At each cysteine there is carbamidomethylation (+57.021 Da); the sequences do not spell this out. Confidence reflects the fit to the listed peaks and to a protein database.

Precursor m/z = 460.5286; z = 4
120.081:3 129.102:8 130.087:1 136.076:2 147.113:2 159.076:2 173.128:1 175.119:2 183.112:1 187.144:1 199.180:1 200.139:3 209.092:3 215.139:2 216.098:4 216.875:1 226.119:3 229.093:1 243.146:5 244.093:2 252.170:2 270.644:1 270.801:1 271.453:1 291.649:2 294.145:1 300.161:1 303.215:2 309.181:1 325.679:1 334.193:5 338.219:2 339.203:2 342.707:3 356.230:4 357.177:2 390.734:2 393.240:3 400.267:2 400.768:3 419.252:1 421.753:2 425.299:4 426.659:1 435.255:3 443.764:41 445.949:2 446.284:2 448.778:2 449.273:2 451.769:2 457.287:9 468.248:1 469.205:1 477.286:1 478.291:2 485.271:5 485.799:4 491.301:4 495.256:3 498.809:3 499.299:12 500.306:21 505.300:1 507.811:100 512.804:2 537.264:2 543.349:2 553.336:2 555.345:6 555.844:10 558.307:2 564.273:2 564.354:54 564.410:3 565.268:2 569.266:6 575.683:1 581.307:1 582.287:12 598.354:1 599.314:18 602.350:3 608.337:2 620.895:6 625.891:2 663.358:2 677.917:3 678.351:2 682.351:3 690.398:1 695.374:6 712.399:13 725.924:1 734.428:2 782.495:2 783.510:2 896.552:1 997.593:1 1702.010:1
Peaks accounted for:
ion	m/z
y1-H2O	129.102
y1-NH3	130.087
y1	147.113
internal LT-CO	187.144
internal LT	215.139
internal TN	216.098
b2-NH3	226.119
internal NN	229.093
b2	243.146
internal EN	244.093
b5-NH3++	291.649
b5++	300.161
y2	303.215
b3-H2O	338.219
b3-NH3	339.203
b3	356.230
internal LEN	357.177
y6++	400.267
y7-NH3++	448.778
y7++	457.287
b4-NH3	468.248
b4	485.271
y8-H2O++	498.809
y8-NH3++	499.299
y8++	507.811
y9-H2O++	555.345
y9-NH3++	555.844
y9++	564.354
y14+++	575.683
b5-H2O	581.307
b5-NH3	582.287
b5	599.314
y10++	620.895
y11++	677.917
b6-NH3	695.374
b6	712.399
y6-NH3	782.495
y8-NH3	997.593
Possible sequences:
1) NKLENLLTNNLIRRK (99%)
PTMs: none
Precursor error: +0.2 ppm
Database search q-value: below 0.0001
Source protein: Structural maintenance of chromosomes protein (LOC113505843, A0A7E5WUG4)
Residues: 826-840
Organism: Trichoplusia ni
Residues the ladder does not order: N10-R13

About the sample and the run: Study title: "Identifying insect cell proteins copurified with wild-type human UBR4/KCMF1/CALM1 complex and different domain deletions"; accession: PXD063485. Sample species: Trichoplusia ni. Recorded for this sample: strain: High Five cells; material: purified recombinant human UBR4/KCMF1/CALM1 complex with copurified insect proteins; extract: HisTrap affinity and size-exclusion purification. The protease used was trypsin. Peptides were fragmented with HCD and the spectra were recorded on Orbitrap Exploris 480.